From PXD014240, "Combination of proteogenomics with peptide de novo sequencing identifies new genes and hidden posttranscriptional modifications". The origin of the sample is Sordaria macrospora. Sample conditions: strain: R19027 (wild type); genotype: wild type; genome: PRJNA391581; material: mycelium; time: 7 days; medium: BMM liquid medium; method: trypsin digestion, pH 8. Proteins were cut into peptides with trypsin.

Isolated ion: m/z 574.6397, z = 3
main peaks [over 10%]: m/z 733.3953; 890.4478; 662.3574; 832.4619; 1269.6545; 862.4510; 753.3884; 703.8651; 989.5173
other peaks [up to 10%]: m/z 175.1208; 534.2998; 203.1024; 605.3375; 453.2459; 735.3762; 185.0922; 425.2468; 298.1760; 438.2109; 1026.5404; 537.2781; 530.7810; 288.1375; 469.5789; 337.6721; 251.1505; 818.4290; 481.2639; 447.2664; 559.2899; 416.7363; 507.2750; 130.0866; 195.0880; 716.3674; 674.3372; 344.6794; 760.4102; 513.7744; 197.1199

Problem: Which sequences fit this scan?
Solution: TTLHGSVGHVAGASSGKR (firm)

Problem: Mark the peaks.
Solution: y1 175.1208; y4 447.2664; y5 534.2998; y6 605.3375; y7 662.3574; y8 733.3953; y9 832.4619; y9^2 416.7363; y11 1026.5404; y11^2 513.7744; y14 1269.6545; y15^2 703.8651; y15^3 469.5789; y16^2 760.4102; y16^3 507.2750; b2 203.1024; b4 453.2459; b8 753.3884; b9 890.4478; b10 989.5173; b11^2 530.7810; b12^2 559.2899; y8-17 716.3674; b2-18 185.0922; b3-18 298.1760; b8-18 735.3762; a9 862.4510; HG internal 195.0880; LH internal 251.1505